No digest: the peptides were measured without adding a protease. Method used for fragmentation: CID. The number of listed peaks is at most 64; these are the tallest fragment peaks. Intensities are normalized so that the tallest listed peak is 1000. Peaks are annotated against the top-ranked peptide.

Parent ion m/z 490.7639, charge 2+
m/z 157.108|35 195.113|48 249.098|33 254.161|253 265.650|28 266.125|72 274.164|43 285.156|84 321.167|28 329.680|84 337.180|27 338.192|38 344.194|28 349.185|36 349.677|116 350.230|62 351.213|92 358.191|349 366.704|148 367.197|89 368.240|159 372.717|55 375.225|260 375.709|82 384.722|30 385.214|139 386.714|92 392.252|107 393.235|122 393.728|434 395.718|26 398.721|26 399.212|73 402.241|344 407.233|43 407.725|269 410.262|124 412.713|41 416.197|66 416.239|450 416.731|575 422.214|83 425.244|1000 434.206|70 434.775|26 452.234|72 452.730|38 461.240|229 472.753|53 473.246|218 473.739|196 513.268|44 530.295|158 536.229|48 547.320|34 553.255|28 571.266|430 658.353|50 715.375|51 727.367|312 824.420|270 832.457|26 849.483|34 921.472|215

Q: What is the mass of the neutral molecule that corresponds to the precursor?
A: In daltons, 979.513, from (m/z − 1.00728) × 2.

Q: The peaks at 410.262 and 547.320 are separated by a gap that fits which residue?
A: Measured gap 137.058 versus residue mass 137.059: a match to histidine (H).

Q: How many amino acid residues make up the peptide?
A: Its length is 8 residues.

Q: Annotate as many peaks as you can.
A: 254.161 b2; 265.650 b4-NH3(2+); 274.164 b4(2+); 285.156 int QGV; 329.680 b5-NH3(2+); 338.192 b5(2+); 358.191 b6-NH3(2+); 366.704 b6(2+); 392.252 b3-H2O; 393.235 b3-NH3; 407.233 b7-H2O(2+); 407.725 b7-NH3(2+); 410.262 b3; 412.713 y7(2+); 416.197 y4-H2O; 416.239 b7(2+); 422.214 int HQGV; 434.206 y4; 530.295 b4-NH3; 547.320 b4; 571.266 y5; 658.353 b5-NH3; 715.375 b6-NH3; 727.367 y6; 824.420 y7

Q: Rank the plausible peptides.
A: RPRHQGVM [firm, 99%]

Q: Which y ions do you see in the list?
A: y4, y5, y6 and y7.

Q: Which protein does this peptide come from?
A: Actin, cytoplasmic 2 (ACTG1, P63261), residues 37 to 44 (not unique: other genes encoding it, 6).

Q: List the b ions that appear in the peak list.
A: b2, b3, b4, b5, b6 and b7.